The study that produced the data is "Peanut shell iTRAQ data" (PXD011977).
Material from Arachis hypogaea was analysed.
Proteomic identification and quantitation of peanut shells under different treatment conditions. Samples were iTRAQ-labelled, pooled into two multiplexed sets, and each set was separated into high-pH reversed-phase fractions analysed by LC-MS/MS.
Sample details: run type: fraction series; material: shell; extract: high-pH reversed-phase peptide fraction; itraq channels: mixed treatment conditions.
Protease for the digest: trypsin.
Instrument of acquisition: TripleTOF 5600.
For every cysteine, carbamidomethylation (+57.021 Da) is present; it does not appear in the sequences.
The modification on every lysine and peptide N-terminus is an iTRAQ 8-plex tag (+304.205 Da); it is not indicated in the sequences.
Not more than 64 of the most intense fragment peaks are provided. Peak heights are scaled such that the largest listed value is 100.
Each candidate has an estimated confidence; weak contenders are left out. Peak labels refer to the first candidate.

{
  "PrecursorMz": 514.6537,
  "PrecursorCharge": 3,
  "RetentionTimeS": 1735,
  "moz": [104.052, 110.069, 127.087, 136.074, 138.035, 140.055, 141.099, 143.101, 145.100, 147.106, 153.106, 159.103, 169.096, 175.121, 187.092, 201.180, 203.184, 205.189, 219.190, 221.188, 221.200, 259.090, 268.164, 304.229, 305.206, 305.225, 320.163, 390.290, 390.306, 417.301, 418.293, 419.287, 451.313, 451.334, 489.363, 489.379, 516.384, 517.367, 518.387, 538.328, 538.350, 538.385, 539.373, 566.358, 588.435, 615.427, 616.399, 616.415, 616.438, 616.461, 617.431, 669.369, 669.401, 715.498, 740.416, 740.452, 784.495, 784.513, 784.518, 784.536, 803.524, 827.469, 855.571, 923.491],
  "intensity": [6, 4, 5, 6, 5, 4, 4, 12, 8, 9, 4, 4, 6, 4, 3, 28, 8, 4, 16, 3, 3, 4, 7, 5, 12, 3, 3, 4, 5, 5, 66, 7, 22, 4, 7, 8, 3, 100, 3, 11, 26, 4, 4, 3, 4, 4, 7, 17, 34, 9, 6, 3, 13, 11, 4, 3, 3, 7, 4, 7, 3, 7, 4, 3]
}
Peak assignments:
  104.052 immonium M
  390.306 a1
  418.293 b1
  451.313 y1
  489.363 a2
  517.367 b2
  538.350 y2
  588.435 a3
  616.438 b3
  669.401 y3
  715.498 b4
  740.416 y4
  784.518 b5-H2O
  827.469 y5
  855.571 b6-H2O
ID: LVVVSAMSK
Assignment confidence: 99%
Lower-ranked matches: none found
PTMs: only the fixed ones; Formula: C55[13C]14H124N16[15N]2O18S; Matched intensity: 50%; Observed mass: 1540.939 Da